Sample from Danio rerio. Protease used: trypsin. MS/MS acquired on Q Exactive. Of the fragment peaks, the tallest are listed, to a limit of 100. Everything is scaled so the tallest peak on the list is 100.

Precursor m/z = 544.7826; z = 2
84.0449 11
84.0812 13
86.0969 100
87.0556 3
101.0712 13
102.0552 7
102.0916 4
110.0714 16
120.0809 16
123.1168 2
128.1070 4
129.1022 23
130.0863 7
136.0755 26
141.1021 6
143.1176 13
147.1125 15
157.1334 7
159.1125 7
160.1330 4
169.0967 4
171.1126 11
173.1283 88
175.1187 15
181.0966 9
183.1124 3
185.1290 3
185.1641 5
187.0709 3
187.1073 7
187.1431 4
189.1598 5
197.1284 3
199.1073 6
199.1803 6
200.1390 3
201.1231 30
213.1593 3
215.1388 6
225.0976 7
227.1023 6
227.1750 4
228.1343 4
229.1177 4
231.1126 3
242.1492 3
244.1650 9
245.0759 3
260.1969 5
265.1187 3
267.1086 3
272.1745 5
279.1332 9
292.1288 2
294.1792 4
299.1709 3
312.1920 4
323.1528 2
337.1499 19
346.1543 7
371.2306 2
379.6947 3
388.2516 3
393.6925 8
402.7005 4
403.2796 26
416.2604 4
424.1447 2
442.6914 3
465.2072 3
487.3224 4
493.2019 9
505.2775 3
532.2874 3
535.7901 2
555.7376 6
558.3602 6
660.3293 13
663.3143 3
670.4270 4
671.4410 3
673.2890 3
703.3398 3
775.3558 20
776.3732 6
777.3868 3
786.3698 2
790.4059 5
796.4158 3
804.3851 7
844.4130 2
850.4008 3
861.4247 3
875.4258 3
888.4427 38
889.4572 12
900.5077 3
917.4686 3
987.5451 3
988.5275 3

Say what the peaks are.
84.0449 [imm. E-H2O]; 86.0969 [imm. L/I]; 101.0712 [imm. Q]; 102.0552 [imm. E]; 173.1283 [a2]; 175.1187 [y1]; 183.1124 [b2-H2O]; 201.1231 [b2]; 416.2604 [y3]; 660.3293 [y5]; 775.3558 [y6]; 888.4427 [y7]

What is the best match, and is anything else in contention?
TVLDDELQR, 99%
Likely co-fragmented peptide: VSDNLAVQLK/2 at m/z 543.81, with 147.1125 [y1]; 187.1073 [b2]; 260.1969 [y2]; 388.2516 [y3]; 487.3224 [y4]; 558.3602 [y5]; 671.4410 [y6]; 900.5077 [y8]; 987.5451 [y9]